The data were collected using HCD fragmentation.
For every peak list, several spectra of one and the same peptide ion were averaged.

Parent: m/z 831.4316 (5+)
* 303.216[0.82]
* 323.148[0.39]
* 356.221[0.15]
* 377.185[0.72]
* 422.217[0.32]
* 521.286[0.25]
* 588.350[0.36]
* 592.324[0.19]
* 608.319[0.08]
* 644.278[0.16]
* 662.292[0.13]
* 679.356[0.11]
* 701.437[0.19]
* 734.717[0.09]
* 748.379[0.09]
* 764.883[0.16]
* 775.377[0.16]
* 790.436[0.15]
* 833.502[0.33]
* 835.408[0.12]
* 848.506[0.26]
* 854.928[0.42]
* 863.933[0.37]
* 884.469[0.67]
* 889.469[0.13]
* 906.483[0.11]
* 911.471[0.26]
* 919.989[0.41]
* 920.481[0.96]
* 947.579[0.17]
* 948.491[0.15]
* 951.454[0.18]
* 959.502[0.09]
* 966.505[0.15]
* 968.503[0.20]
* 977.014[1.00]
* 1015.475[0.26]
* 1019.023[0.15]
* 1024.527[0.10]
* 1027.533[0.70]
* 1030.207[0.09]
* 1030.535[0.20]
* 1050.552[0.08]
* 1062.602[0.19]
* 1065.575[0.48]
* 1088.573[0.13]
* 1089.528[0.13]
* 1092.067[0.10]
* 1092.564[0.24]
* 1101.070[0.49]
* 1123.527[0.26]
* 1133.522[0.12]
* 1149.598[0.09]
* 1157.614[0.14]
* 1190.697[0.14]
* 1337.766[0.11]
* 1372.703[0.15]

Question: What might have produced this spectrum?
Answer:
1) GHQVVASSSLVPHNDPTLLFTNAGMNQFKDVFLGLDKR, probability 99%

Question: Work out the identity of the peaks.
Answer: 303.216 is y2, 588.350 is y5, 701.437 is y6, 848.506 is y7, 947.579 is y8, 1062.602 is y9, 1190.697 is y10, 1337.766 is y11, 790.436 is y13++, 884.469 is y15++, 919.989 is y16++, 1027.533 is y18++, 1157.614 is y20++, 1030.207 is y27+++, 323.148 is b3, 422.217 is b4, 521.286 is b5, 592.324 is b6, 679.356 is b7, 966.505 is b10, 1065.575 is b11, 764.883 is b15++, 863.933 is b17++, 920.481 is b18++, 977.014 is b19++, 1050.552 is b20++, 1101.070 is b21++, 1019.023 is y18-NH3++, 748.379 is b8-H2O, 835.408 is b9-H2O, 948.491 is b10-H2O, 854.928 is b17-H2O++, 911.471 is b18-H2O++, 968.503 is b19-NH3++, 1092.067 is b21-H2O++, 1092.564 is b21-NH3++, 662.292 is int PHNDPT, 1030.535 is y27+++ isotope

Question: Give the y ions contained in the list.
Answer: y2, y5, y6, y7, y8, y9, y10, y11, y13, y15, y16, y18, y20 and y27.